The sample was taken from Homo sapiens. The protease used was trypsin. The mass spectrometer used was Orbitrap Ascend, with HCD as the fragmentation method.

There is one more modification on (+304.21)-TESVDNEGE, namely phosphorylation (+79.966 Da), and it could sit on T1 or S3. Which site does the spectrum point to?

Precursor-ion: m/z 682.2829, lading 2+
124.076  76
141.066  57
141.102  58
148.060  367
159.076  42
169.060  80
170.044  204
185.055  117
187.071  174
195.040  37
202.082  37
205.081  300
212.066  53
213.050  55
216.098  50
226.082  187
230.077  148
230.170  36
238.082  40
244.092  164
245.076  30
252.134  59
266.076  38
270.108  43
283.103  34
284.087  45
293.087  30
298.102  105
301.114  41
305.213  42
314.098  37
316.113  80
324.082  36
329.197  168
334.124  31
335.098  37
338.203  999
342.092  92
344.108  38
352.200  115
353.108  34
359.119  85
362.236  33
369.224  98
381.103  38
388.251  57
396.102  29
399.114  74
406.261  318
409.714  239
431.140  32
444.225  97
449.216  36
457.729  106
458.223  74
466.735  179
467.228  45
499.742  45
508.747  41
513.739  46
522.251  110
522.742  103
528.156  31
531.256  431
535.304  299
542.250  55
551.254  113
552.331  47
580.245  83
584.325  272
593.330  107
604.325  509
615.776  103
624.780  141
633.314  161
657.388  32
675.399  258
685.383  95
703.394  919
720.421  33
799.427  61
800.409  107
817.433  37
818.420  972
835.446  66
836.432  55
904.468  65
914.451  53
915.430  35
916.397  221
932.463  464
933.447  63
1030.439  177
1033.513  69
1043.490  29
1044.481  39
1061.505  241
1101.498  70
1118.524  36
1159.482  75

It is S3, and not T1, that fits b1 at 406.261 and b2 at 535.304. Site: S3. Peptide: (+304.21)-TES(+79.97)VDNEGE.

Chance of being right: 99%
Ions assigned: y1 at 148.06 | y2 at 205.08 | y3 at 334.12 | b1 at 406.26 | b2 at 535.30 | b5 at 916.40 | b6 at 1030.44 | b7 at 1159.48 | y2-H2O at 187.07 | y3-H2O at 316.11 | y4-NH3 at 431.14 | b3-H3PO4 at 604.33 | b4-H3PO4 at 703.39 | b5-H3PO4 at 818.42 | b6-H3PO4 at 932.46 | b7-H3PO4 at 1061.51 | b8-H3PO4 at 1118.52 | internal DN-CO at 202.08 | internal NE-CO at 216.10 | internal NE-H2O at 226.08 | internal DN at 230.08 | internal NE at 244.09 | internal NEG-H2O at 283.10 | internal NEG at 301.11 | internal DNE at 359.12 | tag ion at 305.21